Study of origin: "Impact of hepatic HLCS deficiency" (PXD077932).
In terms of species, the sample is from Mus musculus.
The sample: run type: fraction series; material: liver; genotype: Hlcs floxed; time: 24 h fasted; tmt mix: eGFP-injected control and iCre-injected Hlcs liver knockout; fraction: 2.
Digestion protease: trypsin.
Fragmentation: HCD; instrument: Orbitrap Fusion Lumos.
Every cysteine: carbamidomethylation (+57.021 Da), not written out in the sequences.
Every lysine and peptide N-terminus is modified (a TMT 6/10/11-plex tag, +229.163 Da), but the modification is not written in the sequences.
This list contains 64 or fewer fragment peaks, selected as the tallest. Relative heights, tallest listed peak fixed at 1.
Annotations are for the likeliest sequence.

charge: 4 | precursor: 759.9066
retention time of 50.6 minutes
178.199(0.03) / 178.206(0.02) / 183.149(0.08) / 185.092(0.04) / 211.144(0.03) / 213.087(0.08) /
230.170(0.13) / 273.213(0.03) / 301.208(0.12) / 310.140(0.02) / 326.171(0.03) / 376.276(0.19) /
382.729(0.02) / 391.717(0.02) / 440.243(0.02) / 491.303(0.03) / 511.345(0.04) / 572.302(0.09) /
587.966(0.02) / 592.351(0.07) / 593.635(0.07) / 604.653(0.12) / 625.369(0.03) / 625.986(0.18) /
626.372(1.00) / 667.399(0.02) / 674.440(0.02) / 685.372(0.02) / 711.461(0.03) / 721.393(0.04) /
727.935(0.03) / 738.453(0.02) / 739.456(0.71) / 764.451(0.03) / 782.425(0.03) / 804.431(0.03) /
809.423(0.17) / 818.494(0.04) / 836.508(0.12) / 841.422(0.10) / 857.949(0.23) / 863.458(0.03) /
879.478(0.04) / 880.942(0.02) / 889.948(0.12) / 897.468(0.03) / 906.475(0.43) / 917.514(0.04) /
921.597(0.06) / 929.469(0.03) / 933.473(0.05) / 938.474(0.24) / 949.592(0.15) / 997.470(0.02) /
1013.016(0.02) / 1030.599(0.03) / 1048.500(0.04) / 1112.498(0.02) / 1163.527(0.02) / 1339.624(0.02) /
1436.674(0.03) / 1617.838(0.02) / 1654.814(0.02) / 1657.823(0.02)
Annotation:
183.149: int. PL-28
185.092: int. PD-28
211.144: int. PL
213.087: int. PD
230.170: whole tag
273.213: a1
301.208: b1
310.140: int. PDP
326.171: int. PLD
376.276: y1
491.303: y2
511.345: b3
592.351: y3
593.635: y11(3+)
625.986: y12(3+)
626.372: b4
667.399: int. PPKD
685.372: int. PKDD
711.461: a5
721.393: y4
739.456: b5
764.451: int. PPPKD
782.425: int. PPKDD
804.431: y5-64
809.423: y10-64(2+)
818.494: b6-18
836.508: b6
841.422: y10(2+)
857.949: y11-64(2+)
879.478: int. PPPKDD
880.942: y11-18(2+)
889.948: y11(2+)
906.475: y12-64(2+)
921.597: a7
929.469: y12-18(2+)
933.473: y6-64
938.474: y12(2+)
949.592: b7
997.470: y6
1048.500: y7-64
1112.498: y7
1163.527: y8-64
1617.838: y10-64
Suggested sequence: APLDIPIPDPPPKDDEM[Oxidation]ETDK, 0.99
Elemental formula: C126[13C]12H221N26[15N]3O44S
Theoretical neutral mass: 3035.5982 Da
Error: -0.3 ppm
Backbone bonds with an ion: 15 of 20
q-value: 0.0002
Protein match: Proteasome activator complex subunit 2 (Psme2, P97372)
Species: Mus musculus
Measured neutral mass: 3035.597 Da
Order taken from the database: P2-L3, P8-D9, P12-D14, E16-M17